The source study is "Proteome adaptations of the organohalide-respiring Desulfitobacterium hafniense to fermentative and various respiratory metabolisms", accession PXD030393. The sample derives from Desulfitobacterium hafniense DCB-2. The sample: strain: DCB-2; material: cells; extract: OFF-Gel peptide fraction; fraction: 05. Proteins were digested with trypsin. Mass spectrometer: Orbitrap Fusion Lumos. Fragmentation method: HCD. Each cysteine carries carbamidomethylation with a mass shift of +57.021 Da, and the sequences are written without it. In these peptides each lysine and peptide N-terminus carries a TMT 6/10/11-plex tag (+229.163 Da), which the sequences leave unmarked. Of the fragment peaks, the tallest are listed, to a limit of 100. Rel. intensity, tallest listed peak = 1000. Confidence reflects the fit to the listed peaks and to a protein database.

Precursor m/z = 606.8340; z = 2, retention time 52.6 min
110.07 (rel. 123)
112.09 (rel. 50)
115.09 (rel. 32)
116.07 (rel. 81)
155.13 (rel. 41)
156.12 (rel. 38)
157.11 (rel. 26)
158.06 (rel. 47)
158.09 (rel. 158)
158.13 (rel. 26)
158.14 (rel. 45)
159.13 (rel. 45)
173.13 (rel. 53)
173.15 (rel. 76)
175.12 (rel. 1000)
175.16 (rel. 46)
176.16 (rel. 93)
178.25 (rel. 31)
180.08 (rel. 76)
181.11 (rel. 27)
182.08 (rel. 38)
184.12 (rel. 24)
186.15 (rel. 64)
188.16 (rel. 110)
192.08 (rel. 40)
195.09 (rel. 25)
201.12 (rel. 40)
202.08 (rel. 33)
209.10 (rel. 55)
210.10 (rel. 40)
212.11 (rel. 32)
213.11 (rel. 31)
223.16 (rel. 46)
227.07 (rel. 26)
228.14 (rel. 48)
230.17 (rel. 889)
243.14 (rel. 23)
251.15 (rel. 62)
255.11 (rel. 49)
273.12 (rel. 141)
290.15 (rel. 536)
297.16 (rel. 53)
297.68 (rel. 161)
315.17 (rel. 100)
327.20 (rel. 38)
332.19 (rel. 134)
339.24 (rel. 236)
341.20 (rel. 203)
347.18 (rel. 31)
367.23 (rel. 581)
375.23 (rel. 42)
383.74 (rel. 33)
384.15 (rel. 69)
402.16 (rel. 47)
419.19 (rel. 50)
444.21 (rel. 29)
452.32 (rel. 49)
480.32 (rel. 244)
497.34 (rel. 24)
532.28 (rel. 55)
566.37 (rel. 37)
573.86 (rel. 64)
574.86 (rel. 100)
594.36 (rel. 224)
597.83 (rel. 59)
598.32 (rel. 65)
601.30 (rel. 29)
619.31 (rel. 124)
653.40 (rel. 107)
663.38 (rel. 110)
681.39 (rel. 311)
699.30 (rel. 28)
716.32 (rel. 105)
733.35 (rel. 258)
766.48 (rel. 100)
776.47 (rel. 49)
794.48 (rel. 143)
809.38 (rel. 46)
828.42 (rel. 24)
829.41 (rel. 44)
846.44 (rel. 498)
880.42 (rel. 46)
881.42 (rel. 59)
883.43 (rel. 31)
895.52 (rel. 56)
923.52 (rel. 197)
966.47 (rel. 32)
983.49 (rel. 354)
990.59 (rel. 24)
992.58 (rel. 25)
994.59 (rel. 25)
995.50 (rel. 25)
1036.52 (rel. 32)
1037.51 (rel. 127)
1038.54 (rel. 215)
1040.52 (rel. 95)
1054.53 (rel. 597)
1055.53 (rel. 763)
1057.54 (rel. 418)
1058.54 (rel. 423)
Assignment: HLNSLEDR (99%)
Modified residues: only the fixed ones
Chemical formula: C48[13C]4H86N15[15N]O17
Monoisotopic mass: 1211.6461 Da
Error: +6.0 ppm
Matched intensity: 60%
Cleavages seen: 7 of 7
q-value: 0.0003
Protein match: YicC family protein (Dhaf_3896, B8FSC4)
Protein positions: 37-44
Organism: Desulfitobacterium hafniense
Residues the ladder does not order: none
Assignments: 110.07 is immonium H, 112.09 is immonium R-NH3, 157.11 is y1-H2O, 158.09 is y1-NH3, 173.13 is int(SL-CO), 175.12 is y1, 201.12 is int(SL), 202.08 is int(NS), 228.14 is int(LN), 230.17 is tag ion, 243.14 is int(LE), 273.12 is y2-NH3, 290.15 is y2, 297.16 is int(LNS-H2O), 315.17 is int(LNS), 332.19 is b4-H2O 2+, 339.24 is a1, 341.20 is b4 2+, 367.23 is b1, 402.16 is y3-NH3, 419.19 is y3, 444.21 is int(NSLE), 452.32 is a2, 480.32 is b2, 532.28 is y4, 566.37 is a3, 594.36 is b3, 597.83 is parent-H2O 2+, 598.32 is parent-NH3 2+, 601.30 is y5-H2O, 619.31 is y5, 653.40 is a4, 663.38 is b4-H2O, 681.39 is b4, 716.32 is y6-NH3, 733.35 is y6, 766.48 is a5, 776.47 is b5-H2O, 794.48 is b5, 828.42 is y7-H2O, 829.41 is y7-NH3, 846.44 is y7, 895.52 is a6, 923.52 is b6, 1038.54 is b7